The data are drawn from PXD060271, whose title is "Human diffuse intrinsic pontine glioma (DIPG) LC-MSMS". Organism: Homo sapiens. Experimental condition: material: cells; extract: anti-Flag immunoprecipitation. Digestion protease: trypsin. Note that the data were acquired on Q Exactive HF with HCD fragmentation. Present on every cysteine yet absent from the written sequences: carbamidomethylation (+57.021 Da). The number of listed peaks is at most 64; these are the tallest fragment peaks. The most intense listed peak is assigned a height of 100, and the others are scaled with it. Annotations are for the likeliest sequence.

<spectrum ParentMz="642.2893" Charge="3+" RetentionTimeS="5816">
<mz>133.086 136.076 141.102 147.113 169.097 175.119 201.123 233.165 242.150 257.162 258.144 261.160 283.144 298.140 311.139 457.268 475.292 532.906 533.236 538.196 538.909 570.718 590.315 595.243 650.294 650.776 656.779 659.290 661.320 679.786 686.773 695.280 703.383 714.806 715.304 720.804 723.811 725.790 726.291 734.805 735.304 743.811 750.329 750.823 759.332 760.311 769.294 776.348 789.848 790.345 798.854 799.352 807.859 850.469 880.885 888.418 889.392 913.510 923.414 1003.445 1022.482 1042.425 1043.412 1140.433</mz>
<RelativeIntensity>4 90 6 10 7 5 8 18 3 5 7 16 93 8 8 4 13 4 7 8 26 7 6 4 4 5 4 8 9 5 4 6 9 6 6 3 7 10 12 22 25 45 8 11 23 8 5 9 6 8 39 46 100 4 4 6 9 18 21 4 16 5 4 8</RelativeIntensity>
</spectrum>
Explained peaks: 147.113 y1 +K, 475.292 y4 +SLQ, 590.315 y5 +D, 850.469 y7 +FL, 1003.445 y8 +D(k), 659.290 y10^2 +WQ, 723.811 y11^2 +E, 759.332 y12^2 +A, 807.859 y13^2 +P, 538.909 y13^3, 889.392 y14^2 +Y, 311.139 b2 +FY, 257.162 y2-H2O, 258.144 y2-NH3, 650.294 y10-H2O^2, 650.776 y10-NH3^2, 714.806 y11-H2O^2, 715.304 y11-NH3^2, 750.329 y12-H2O^2, 750.823 y12-NH3^2, 798.854 y13-H2O^2, 799.352 y13-NH3^2, 880.885 y14-NH3^2, 776.348 b6-H2O, 283.144 a2, 141.102 int PA-CO, 169.097 int PA, 201.123 int SL, 233.165 int FL-CO, 242.150 int LQ, 261.160 int FL, 298.140 int PAE, 136.076 immonium Y
Best match: FYPAEWQDFLDSLQK plus a potassium ion in place of a proton (+37.956 Da), site not determined
Posterior probability: 0.90
Also possible: none
Neutral mass: 1923.846 Da